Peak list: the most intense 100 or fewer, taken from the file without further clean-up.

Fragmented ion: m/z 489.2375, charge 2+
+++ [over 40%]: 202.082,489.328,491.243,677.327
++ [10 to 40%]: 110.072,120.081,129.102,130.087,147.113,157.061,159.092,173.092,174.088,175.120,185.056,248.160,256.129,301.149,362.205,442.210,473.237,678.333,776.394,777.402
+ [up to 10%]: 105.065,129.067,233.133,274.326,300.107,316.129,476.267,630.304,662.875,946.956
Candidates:
#1 SNVWENTK (confidence 0.99)
Mods: none
Elemental formula: C42H64N12O15
Share of listed intensity explained: 63%
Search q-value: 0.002
Protein match: LEA8 (RvY_08658-1, A0A1D1V6M5)
Residues: 58-65
Peptide ends: one end was not made by the enzyme
Order not shown by the fragments: S1-N2
Labelled peaks: y1 +K (147.11); y2 +T (248.16); y3 +N (362.21); y4 +E (491.24); y5 +W (677.33); y6 +V (776.39); b2 +SN (202.08); b3 +V (301.15); y1-H2O (129.10); y1-NH3 (130.09); y4-H2O (473.24); b2-NH3 (185.06); a2 (174.09); int. WE (316.13); immonium W (159.09); y5+i (678.33); y6+i (777.40)

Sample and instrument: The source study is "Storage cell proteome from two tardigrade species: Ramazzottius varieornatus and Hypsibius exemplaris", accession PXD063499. Species listed for the study: Ramazzottius varieornatus and Hypsibius exemplaris. Experimental condition: material: storage cells; treatment: starved 48 h. Digestion protease: trypsin. Setup: Orbitrap Exploris 480, HCD.